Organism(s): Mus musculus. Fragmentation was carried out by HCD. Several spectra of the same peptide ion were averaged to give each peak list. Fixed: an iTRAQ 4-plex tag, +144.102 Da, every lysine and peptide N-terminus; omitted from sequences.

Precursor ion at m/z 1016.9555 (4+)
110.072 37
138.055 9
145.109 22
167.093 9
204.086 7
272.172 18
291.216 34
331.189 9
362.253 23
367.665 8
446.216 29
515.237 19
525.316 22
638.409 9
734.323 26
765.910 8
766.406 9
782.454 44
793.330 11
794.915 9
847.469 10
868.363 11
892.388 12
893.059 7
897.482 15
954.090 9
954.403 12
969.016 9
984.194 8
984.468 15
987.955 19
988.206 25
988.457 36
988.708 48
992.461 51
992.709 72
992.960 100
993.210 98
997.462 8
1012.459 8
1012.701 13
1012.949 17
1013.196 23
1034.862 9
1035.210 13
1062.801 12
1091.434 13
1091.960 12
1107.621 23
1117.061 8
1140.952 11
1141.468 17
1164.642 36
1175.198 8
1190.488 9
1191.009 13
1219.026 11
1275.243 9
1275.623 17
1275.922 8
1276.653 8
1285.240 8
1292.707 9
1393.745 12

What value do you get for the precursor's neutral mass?
4063.793 Da, which is the difference m/z − 1.00728 multiplied by 4.

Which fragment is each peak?
291.216 -> y1 +K, 362.253 -> y2 +A, 525.316 -> y3 +Y, 782.454 -> y6 +GSL, 897.482 -> y7 +D, 1107.621 -> y9 +PL, 1164.642 -> y10 +G, 1292.707 -> y11 +Q, 1393.745 -> y12 +T, 765.910 -> y13++ +H, 331.189 -> b1 +W, 446.216 -> b2 +D, 515.237 -> b3-H3PO4, 793.330 -> b5-H3PO4, 1141.468 -> b8-H3PO4, 868.363 -> b13-H3PO4++, 1091.434 -> b17-H3PO4++, 1219.026 -> b20-H3PO4++, 992.461 -> prec-H3PO4++++, 1012.459 -> prec-H2O++++, 1012.701 -> prec-NH3++++, 110.072 -> imm. H, 145.109 -> tag ion, 766.406 -> y13++ M+1, 992.709 -> prec-H3PO4++++ M+1, 992.960 -> prec-H3PO4++++ M+2, 993.210 -> prec-H3PO4++++ M+3, 1012.949 -> prec-NH3++++ M+1, 1013.196 -> prec-NH3++++ M+2

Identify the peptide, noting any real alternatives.
WDS[Phospho]YDNFSGHREDGMEEVVGHTQGPLDGSLYAK (prob. 0.98)